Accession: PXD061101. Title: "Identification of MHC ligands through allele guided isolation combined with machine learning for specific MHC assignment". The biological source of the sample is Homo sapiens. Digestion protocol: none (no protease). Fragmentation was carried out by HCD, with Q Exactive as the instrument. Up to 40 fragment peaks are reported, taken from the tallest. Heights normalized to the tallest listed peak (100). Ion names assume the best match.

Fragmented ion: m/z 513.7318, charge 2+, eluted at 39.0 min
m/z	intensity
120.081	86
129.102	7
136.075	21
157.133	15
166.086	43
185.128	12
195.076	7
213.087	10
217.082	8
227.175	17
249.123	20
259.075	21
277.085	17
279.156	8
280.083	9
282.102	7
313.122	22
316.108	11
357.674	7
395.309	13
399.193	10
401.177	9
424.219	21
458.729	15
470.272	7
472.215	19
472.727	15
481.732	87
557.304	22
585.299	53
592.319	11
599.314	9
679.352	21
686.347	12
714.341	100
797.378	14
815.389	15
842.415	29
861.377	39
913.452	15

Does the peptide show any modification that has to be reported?
Reportable modification: yes; oxidation on M7.

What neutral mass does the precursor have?
(m/z − 1.00728) × 2 = 1025.449 Da.

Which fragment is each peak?
* 120.081 = immonium F
* 157.133 = int. AI-CO
* 166.086 = y1
* 185.128 = int. AI
* 217.082 = a2
* 249.123 = y2-CH4SO
* 259.075 = int. EM(ox)-H2O
* 277.085 = int. EM(ox)
* 313.122 = y2
* 357.674 = b6++
* 401.177 = b3
* 470.272 = int. ERAI
* 472.215 = b4
* 481.732 = precursor-CH4SO++
* 557.304 = a5
* 585.299 = b5
* 686.347 = a6
* 714.341 = b6
* 797.378 = b7-CH4SO
* 861.377 = b7

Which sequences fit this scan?
DERAIEM(ox)F (0.99)

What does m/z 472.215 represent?
The peak at m/z 472.215 is the ion b4, which here means the first 4 residues (DERA), charge 1+.

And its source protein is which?
Bystin (BYSL, Q13895), residues 129 to 136.

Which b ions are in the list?
b3, b4, b5, b6 and b7.

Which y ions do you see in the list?
y1 and y2.